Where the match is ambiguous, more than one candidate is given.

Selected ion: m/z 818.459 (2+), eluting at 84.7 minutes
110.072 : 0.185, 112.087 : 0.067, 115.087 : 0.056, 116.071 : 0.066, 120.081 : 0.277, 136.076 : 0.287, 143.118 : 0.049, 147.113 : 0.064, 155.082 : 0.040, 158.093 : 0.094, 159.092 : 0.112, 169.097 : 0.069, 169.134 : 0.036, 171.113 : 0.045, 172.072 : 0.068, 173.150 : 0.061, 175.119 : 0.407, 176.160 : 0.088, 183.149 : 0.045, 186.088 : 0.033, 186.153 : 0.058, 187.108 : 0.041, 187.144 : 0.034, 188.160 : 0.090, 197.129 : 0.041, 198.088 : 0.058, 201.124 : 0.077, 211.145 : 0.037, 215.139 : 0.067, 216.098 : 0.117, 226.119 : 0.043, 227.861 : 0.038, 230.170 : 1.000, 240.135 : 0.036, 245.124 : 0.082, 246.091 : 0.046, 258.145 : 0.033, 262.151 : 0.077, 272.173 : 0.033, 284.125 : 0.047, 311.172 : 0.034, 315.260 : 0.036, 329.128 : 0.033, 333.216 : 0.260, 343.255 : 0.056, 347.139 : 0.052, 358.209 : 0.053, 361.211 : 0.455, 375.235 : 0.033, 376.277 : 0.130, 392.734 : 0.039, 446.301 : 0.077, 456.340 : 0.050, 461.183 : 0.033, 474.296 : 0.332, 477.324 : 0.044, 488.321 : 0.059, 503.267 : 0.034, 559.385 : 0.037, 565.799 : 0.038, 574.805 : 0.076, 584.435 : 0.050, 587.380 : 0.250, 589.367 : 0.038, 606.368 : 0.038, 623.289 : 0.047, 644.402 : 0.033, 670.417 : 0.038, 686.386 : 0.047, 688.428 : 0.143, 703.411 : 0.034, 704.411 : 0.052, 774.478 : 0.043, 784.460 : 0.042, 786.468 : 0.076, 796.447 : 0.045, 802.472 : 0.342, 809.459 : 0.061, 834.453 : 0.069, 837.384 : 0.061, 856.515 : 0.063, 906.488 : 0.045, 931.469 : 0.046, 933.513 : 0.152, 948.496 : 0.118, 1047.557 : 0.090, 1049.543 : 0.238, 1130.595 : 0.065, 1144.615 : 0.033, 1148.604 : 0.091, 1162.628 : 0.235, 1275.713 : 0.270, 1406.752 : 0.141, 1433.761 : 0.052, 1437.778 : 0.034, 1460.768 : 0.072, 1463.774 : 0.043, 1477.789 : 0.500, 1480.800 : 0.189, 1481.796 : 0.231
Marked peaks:
ion	m/z
y1+ +R	175.119
y2+ +S	262.151
y3+ +L	375.235
y4+ +L	488.321
y5+ +T	589.367
y6+ +N	703.411
y7+ +M	834.453
y8+ +N	948.496
y9+ +T	1049.543
y10+ +L	1162.628
y11+ +L	1275.713
b1+ +[TMT6plex]-M	361.211
b2+ +L	474.296
b3+ +L	587.380
b4+ +T	688.428
b5+ +N	802.472
b6+ +M	933.513
b7+ +N	1047.557
b8+ +T	1148.604
y1-NH3+	158.093
y2-NH3+	245.124
y3-NH3+	358.209
y6-NH3+	686.386
y8-NH3+	931.469
y10-H2O+	1144.615
b4-H2O+	670.417
b5-H2O+	784.460
b8-H2O+	1130.595
a1+	333.216
a2+	446.301
a3+	559.385
a5+	774.478
parent-H2O++	809.459
LT-CO internal	187.144
LT-H2O internal	197.129
TN-H2O internal	198.088
LS internal	201.124
LT internal	215.139
TN internal	216.098
NM internal	246.091
TNM-H2O internal	329.128
TNM internal	347.139
TNMN internal	461.183
immonium R-NH3	112.087
cleaved tag	230.170
Assignment: [TMT6plex]-MLLTNMNTLLSR
Probability: 99%
Elemental formula: C67[13C]4H127N18[15N]O20S2
Theoretical neutral mass: 1634.9051 Da
Share of listed intensity explained: 58%
Bonds covered: 11 of 11
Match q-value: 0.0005
Source protein: Heat shock protein 75 kDa, mitochondrial (Trap1, A1Z6L9)
Organism: Drosophila melanogaster
Observed mass: 1634.903 Da

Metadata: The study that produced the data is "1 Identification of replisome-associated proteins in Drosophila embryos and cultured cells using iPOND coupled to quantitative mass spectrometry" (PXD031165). Species: Drosophila melanogaster. Sample details: extract: iPOND streptavidin pull-down of EdU-labelled nascent chromatin; multiplexed conditions: EdU pulse and thymidine chase replicates. The digest was prepared with trypsin. Fragment ions were generated by HCD.